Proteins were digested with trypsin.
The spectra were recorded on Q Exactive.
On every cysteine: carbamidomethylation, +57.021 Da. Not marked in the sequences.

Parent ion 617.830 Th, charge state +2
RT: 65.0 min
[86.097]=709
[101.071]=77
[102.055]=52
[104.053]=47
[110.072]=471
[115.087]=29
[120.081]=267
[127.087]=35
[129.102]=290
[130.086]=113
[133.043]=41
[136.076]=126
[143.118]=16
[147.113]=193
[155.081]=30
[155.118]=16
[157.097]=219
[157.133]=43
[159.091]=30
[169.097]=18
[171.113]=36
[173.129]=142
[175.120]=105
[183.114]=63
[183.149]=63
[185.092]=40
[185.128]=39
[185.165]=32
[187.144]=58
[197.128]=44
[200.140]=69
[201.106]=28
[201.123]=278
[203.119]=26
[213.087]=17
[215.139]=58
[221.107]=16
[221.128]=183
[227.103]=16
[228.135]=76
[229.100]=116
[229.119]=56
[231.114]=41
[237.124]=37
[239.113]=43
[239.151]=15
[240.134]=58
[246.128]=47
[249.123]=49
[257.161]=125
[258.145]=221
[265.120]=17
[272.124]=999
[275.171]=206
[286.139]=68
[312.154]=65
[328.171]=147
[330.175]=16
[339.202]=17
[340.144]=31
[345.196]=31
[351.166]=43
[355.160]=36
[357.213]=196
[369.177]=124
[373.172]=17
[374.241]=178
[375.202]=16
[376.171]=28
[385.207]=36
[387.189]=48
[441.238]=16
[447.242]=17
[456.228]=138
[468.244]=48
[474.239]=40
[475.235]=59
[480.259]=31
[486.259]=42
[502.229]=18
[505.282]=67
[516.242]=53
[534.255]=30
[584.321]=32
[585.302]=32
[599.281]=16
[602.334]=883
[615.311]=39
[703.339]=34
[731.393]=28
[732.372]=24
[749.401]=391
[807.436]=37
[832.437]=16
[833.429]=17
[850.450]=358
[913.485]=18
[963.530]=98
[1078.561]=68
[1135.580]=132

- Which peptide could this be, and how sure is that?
  VGDLTFPMVQK
Probability correct: 99%

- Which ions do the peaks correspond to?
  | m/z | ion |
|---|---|
| 272.124 | b3 |
| 602.334 | y5 |
| 86.097 | imm L/I |
| 749.401 | y6 |
| 850.450 | y7 |
| 129.102 | a2 |
| 201.123 | int DL-CO |
| 120.081 | imm F |
| 258.145 | y2-NH3 |
| 157.097 | b2 |
| 275.171 | y2 |
| 357.213 | y3-NH3 |
| 147.113 | y1 |
| 221.128 | int TF-CO |
| 374.241 | y3 |
| 328.171 | int PMV |
| 456.228 | int PMVQ |
| 1135.580 | y10 |
| 257.161 | y2-H2O |
| 229.100 | int PM |
| 130.086 | y1-NH3 |
| 963.530 | y8 |
| 101.071 | imm Q |
| 228.135 | int VQ |
| 200.140 | int VQ-CO |
| 1078.561 | y9 |
| 286.139 | int GDL |
| 505.282 | y4 |
| 475.235 | int FPMV |
| 215.139 | int LT |
| 187.144 | int LT-CO |
| 229.119 | int DL |
| 249.123 | int TF |
| 387.189 | int GDLT |
| 468.244 | b5-H2O |
| 104.053 | imm M |
| 197.128 | int LT-H2O |
| 486.259 | b5 |
| 231.114 | int TF-H2O |
| 615.311 | b6-H2O |
| 385.207 | b4 |
| 585.302 | y5-NH3 |
| 201.106 | int PM-CO |
| 376.171 | int FPM |
| 732.372 | y6-NH3 |
| 833.429 | y7-NH3 |
| 832.437 | y7-H2O |
| 375.202 | y6++ |